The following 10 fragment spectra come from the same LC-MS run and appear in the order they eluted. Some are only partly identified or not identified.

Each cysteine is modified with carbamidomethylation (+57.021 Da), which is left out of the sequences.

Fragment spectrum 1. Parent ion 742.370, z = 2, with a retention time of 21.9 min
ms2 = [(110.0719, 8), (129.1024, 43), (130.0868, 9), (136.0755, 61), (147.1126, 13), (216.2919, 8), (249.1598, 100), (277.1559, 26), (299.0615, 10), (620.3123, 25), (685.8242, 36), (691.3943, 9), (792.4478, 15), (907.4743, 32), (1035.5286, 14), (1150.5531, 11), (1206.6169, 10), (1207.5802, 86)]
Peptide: IYGN[+0.9840]QDTSSQ[+0.9840]LKK
Assignment confidence: probable, 95%
Source protein: Inter-alpha-trypsin inhibitor heavy chain H2 (ITIH2, P19823)
Location: 476-488
Fragment assignments: 249.1598 is a2 | 1207.5802 is y11 | 136.0755 is imm. Y | 129.1024 is y1-H2O | 685.8242 is y12++ | 907.4743 is y8 | 277.1559 is b2 | 792.4478 is y7 | 1035.5286 is y9 | 147.1126 is y1 | 1150.5531 is y10 | 130.0868 is y1-NH3 | 691.3943 is y6

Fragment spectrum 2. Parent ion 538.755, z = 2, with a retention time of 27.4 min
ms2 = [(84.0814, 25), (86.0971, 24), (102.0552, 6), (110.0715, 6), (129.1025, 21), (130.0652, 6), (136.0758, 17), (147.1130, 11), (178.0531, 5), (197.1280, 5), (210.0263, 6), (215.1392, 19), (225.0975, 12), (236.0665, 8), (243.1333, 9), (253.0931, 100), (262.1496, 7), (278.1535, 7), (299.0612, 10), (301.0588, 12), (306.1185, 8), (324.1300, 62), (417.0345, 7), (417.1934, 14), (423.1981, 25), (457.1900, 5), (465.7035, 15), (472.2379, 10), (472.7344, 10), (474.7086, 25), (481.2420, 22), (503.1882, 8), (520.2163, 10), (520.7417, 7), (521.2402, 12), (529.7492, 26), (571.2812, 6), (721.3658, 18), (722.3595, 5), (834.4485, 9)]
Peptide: DHAVDLIQK with a calcium ion in place of two protons (+37.947 Da); the site is not settled
Assignment confidence: probable, 90%
Fragment assignments: 253.0931 is b2 | 324.1300 is b3 | 529.7492 is prec-H2O++ | 84.0814 is imm. K-NH3 | 423.1981 is b4 | 86.0971 is imm. L/I | 481.2420 is y8++ | 129.1025 is y1-H2O | 465.7035 is b8++ | 225.0975 is a2 | 147.1130 is y1 | 472.2379 is y8-H2O++ | 306.1185 is b3-H2O | 110.0715 is imm. H | 457.1900 is b8-NH3++

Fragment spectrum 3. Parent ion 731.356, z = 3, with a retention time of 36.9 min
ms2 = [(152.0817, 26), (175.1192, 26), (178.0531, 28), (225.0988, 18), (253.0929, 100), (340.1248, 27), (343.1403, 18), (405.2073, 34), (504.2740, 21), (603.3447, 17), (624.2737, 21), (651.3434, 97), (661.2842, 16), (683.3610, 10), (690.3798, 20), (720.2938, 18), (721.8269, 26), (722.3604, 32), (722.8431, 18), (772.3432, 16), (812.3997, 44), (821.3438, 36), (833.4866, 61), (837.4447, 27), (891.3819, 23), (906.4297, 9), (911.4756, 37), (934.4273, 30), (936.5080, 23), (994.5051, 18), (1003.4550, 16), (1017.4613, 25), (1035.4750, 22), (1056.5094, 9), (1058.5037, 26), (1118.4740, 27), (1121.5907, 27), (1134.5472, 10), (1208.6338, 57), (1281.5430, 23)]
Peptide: M[+31.9898]RPSTDTITVM[+15.9949]VENSHGLR
Assignment confidence: favoured, 75%
Fragment assignments: 812.3997 is y7 | 911.4756 is y8 | 821.3438 is b7 | 934.4273 is b8 | 175.1192 is y1 | 1058.5037 is y9 | 1017.4613 is b9-H2O | 1035.4750 is b9 | 720.2938 is b6 | 994.5051 is y9-CH4SO | 1134.5472 is b10 | 683.3610 is y6 | 906.4297 is a8

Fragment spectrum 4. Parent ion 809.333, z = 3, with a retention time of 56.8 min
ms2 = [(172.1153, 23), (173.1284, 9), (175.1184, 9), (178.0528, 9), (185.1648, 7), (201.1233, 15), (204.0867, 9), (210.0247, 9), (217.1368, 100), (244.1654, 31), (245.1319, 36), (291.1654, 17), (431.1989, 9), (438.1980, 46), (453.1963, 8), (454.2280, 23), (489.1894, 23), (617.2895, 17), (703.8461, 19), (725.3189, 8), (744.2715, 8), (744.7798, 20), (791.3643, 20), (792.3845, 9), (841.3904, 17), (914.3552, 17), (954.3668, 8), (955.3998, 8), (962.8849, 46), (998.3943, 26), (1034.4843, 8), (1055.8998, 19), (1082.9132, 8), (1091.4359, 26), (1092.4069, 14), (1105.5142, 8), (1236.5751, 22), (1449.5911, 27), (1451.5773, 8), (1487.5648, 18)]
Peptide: MLADAPPQDPSCCSGALYYGSK plus a potassium ion in place of a proton (+37.956 Da), site not determined
Assignment confidence: uncertain, 40%
Fragment assignments: 217.1368 is a2 | 962.8849 is y17++ | 245.1319 is b2 | 1449.5911 is y13 | 1091.4359 is y20++ | 998.3943 is y18++ | 454.2280 is y4 | 1055.8998 is y19++ | 914.3552 is y16++ | 291.1654 is y3 | 617.2895 is y5 | 431.1989 is b4 | 725.3189 is y13++ | 1082.9132 is y20-NH3++ | 1105.5142 is y10 | 954.3668 is y17-NH3++

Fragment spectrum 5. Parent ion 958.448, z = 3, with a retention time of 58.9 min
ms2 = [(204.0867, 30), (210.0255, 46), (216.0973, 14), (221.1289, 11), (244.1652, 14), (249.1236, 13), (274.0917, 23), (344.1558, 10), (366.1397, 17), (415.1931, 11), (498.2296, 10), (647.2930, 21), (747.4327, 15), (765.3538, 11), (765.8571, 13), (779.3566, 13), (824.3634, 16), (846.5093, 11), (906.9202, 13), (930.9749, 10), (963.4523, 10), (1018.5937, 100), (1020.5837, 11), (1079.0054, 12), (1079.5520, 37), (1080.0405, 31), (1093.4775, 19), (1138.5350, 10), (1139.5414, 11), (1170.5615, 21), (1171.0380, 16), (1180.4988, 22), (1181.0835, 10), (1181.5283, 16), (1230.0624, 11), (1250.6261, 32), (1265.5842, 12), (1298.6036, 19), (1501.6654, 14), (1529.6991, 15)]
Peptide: SGAQATW[+15.9949]TELPWPHEKVDGALCM[+15.9949]EK
Assignment confidence: outside chance, 35%
Fragment assignments: 647.2930 is PWPHE internal | 824.3634 is y7 | 1171.0380 is y19-NH3++ | 1529.6991 is y13 | 216.0973 is b3 | 906.9202 is y15++ | 765.8571 is y13++ iso1 | 1265.5842 is y21++ | 415.1931 is b5 | 765.3538 is y13++ | 1230.0624 is y20++ | 963.4523 is y16++ | 344.1558 is b4 | 498.2296 is b6-H2O

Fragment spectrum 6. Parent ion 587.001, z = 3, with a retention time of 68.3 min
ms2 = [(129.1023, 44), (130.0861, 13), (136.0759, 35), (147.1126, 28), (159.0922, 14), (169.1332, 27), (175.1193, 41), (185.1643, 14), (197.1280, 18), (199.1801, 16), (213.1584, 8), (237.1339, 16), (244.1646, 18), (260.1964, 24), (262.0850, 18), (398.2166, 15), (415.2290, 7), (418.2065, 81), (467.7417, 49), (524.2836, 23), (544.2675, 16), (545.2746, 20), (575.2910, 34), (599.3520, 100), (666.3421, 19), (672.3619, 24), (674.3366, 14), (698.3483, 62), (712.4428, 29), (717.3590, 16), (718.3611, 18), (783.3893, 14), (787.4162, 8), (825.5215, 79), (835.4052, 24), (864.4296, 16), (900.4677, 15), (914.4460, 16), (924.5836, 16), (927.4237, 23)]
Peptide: RPDSLQ[+0.9840]HVLLPVLDR
Assignment confidence: probable, 85%
Source protein: Complement factor D (CFD, P00746)
Location: 162-176
Fragment assignments: 599.3520 is y5 | 418.2065 is b7++ | 825.5215 is y7 | 698.3483 is b6 | 467.7417 is b8++ | 175.1193 is y1 | 712.4428 is y6 | 169.1332 is PV-CO internal | 835.4052 is b7 | 524.2836 is b9++ | 197.1280 is PV internal | 237.1339 is b2-NH3 | 924.5836 is y8 | 185.1643 is VL-CO internal | 213.1584 is VL internal

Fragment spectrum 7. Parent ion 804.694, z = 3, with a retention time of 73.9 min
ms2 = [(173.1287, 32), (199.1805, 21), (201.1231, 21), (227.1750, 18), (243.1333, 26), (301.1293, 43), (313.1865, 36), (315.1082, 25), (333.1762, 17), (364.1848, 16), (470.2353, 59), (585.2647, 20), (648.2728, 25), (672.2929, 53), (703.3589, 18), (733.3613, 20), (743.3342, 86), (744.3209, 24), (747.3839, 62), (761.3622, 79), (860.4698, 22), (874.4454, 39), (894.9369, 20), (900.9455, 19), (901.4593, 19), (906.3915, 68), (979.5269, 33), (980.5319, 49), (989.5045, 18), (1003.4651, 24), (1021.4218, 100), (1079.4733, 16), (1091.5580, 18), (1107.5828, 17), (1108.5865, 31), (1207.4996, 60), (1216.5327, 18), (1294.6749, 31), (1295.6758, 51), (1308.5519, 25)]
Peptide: unidentified

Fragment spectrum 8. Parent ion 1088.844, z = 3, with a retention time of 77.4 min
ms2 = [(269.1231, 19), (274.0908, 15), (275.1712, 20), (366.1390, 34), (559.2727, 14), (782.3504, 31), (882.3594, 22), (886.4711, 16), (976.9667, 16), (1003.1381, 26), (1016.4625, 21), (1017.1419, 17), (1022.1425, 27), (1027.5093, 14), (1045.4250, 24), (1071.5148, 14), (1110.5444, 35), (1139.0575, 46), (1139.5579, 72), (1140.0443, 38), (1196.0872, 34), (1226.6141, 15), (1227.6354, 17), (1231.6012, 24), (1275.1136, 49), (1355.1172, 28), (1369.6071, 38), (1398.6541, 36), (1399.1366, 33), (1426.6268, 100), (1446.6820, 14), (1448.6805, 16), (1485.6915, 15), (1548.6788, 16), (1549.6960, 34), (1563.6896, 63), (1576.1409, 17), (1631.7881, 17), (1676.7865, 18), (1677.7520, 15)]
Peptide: SLGPNSCSANGPGLYLIHGPNLYCYSD[-18.0106]VEK
Assignment confidence: uncertain, 40%
Next best: SLGPNSCSANGPGLYLIHGPNLYCYS[-18.0106]DVEK, outside chance, 25%; SLGPNSCSANGPGLYLIHGPNLYCYSDVE[-18.0106]K, outside chance, 25%
Source protein: Hemopexin (HPX, P02790)
Location: 412-441
Fragment assignments for the leading candidate: 1426.6268 is y12 | 1139.5579 is y20++ iso1 | 1563.6896 is y13 | 1275.1136 is y23++ | 1139.0575 is y20++ | 1369.6071 is y11 | 1398.6541 is y25++ | 1110.5444 is b22++ | 1196.0872 is y21++ | 782.3504 is y13++ | 1355.1172 is y24++ | 1022.1425 is y28+++ | 1045.4250 is b11 | 1231.6012 is y22++ | 882.3594 is y7 | 269.1231 is GPN internal | 1676.7865 is y14 | 976.9667 is y16++ | 1446.6820 is y26-H2O++ | 559.2727 is y5

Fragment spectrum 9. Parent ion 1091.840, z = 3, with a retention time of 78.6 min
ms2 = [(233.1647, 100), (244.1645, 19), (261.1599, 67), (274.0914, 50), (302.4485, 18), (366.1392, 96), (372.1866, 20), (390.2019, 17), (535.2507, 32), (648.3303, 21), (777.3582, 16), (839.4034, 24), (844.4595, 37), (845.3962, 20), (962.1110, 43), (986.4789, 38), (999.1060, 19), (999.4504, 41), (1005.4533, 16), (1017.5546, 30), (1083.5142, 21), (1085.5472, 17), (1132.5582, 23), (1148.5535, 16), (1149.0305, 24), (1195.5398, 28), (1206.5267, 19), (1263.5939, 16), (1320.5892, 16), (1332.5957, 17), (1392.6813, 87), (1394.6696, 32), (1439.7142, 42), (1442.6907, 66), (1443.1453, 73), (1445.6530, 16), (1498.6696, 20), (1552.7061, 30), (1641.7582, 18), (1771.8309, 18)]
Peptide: FLEPFDIDDHQQVHCPYDQLQIYAN[-17.0265]GK
Assignment confidence: favoured, 70%
Fragment assignments: 233.1647 is a2 | 1392.6813 is y12 | 1443.1453 is b23-NH3++ | 261.1599 is b2 | 535.2507 is y5 | 1552.7061 is y13 | 1149.0305 is y19++ | 1132.5582 is y10 | 648.3303 is y6 | 845.3962 is y14++ | 1498.6696 is y25-NH3++ | 372.1866 is y4 | 1206.5267 is y20++ | 1771.8309 is y15-NH3 | 390.2019 is b3 | 1320.5892 is y22++

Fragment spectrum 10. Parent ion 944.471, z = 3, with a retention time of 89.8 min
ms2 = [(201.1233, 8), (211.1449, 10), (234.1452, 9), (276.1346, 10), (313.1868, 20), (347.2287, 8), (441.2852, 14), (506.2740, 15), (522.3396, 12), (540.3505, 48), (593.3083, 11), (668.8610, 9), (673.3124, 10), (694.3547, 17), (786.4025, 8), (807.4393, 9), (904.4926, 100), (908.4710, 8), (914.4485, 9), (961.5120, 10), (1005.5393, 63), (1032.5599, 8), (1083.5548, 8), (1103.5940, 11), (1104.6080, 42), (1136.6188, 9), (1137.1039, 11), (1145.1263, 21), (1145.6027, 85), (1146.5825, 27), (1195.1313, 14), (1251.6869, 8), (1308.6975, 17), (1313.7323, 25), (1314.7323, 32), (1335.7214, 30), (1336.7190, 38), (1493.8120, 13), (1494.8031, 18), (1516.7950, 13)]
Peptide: AN[+0.9840]LSSQALQMSLDYGFVTPLTSMSIR
Assignment confidence: uncertain, 45%
Next best: ANLSSQ[+0.9840]ALQMSLDYGFVTPLTSMSIR, uncertain, 40%
Source protein: Inter-alpha-trypsin inhibitor heavy chain H1 (ITIH1, P19827)
Location: 587-612
Fragment assignments for the leading candidate: 904.4926 is y8 | 1005.5393 is y9 | 1104.6080 is y10 | 313.1868 is QAL internal | 694.3547 is y6 | 1308.6975 is y12 | 506.2740 is y4 | 593.3083 is y5 | 673.3124 is b7 | 807.4393 is y7 | 786.4025 is b8 | 1251.6869 is y11

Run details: The sample under study is from Homo sapiens. Sample details: material: depleted plasma; treatment: adalimumab; clinical group: axial spondyloarthritis, non-responder. Digestion was done with trypsin. Data acquired on Q Exactive HF.